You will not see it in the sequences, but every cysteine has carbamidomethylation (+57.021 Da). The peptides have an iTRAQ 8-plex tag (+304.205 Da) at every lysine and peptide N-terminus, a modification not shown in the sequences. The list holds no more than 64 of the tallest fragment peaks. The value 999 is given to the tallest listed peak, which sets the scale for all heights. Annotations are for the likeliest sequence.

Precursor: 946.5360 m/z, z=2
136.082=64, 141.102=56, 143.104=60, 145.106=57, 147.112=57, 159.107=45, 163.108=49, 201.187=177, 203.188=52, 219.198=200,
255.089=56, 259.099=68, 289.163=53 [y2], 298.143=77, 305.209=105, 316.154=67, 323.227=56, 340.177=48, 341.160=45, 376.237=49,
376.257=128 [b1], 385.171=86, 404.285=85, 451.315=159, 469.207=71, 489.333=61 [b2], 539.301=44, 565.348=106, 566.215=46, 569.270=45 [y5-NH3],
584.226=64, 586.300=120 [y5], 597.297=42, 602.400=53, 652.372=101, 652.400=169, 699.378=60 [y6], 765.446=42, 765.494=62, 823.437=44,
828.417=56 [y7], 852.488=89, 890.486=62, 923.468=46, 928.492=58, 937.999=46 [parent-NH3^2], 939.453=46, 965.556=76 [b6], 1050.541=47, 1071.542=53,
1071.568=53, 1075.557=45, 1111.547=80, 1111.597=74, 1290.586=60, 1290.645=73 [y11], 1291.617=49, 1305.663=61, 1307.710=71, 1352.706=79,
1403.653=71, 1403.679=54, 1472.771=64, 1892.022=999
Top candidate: ALLSEFVEIPAENR
Certainty: 0.90
Molecular formula: C78[13C]7H138N21[15N]O26; Theoretical neutral mass: 1891.0358 Da; Explained intensity: 13%; Bonds covered: 8 of 13; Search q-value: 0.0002; Order not shown by the fragments: S4-F6, P10-E12, N13-R14

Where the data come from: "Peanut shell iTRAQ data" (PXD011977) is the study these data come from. The material is from Arachis hypogaea. Recorded for this sample: run type: fraction series; material: shell; extract: high-pH reversed-phase peptide fraction; itraq channels: mixed treatment conditions. Proteolytic enzyme: trypsin. Measurements were performed with TripleTOF 5600 as the instrument.